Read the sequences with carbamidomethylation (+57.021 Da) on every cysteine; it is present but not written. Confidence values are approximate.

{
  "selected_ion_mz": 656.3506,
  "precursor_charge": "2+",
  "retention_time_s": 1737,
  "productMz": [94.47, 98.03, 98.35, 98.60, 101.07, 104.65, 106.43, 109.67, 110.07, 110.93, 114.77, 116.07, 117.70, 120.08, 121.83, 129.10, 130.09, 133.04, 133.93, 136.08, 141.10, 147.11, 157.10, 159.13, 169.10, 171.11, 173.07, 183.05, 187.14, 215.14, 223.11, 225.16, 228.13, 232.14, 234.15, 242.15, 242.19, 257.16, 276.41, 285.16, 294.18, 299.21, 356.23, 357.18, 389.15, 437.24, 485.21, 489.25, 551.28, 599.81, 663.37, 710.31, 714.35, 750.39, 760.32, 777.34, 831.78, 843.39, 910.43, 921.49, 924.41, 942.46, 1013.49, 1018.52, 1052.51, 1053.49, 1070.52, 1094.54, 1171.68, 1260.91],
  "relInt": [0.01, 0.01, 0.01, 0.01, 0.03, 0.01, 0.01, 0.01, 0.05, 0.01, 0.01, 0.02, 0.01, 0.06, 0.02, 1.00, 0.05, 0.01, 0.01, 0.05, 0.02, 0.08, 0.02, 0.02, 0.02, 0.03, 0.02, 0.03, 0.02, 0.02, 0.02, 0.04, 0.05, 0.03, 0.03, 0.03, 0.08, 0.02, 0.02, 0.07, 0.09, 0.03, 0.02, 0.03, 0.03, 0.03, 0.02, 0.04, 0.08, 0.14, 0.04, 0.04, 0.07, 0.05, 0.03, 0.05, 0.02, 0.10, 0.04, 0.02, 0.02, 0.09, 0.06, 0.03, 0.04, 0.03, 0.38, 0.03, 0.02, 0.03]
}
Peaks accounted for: 120.08 [imm(F)], 129.10 [y1-H2O], 130.09 [y1-NH3], 136.08 [imm(Y)], 147.11 [y1], 225.16 [b2-NH3], 228.13 [int GAV], 242.19 [b2], 257.16 [int KGA], 294.18 [y2], 299.21 [b3], 356.23 [int KGAV], 357.18 [int GAVE], 437.24 [y3], 551.28 [y4], 599.81 [y10²⁺], 714.35 [y5], 843.39 [y6], 942.46 [y7], 1013.49 [y8], 1018.52 [b9], 1052.51 [y9-H2O], 1053.49 [y9-NH3], 1070.52 [y9]
Peptide: LKGAVEYNE[Methyl]FK [0.90]
Matched intensity: 69% | Backbone bonds with an ion: 10 of 10 | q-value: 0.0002 | Precursor neutral mass: 1310.687 Da | Order not fixed by the main ion series: none

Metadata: This one is from Prevotella intermedia ATCC 25611 = DSM 20706. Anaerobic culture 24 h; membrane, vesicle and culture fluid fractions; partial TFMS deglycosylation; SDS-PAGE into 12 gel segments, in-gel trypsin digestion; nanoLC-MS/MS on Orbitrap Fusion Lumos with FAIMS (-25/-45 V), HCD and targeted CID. Sample conditions: strain: ATCC 25611; medium: brain-heart infusion and tryptic soy broth with hemin, vitamin K and cysteine; time: 24 h growth. The peptides come from proteins digested with trypsin. Run on Orbitrap Fusion Lumos.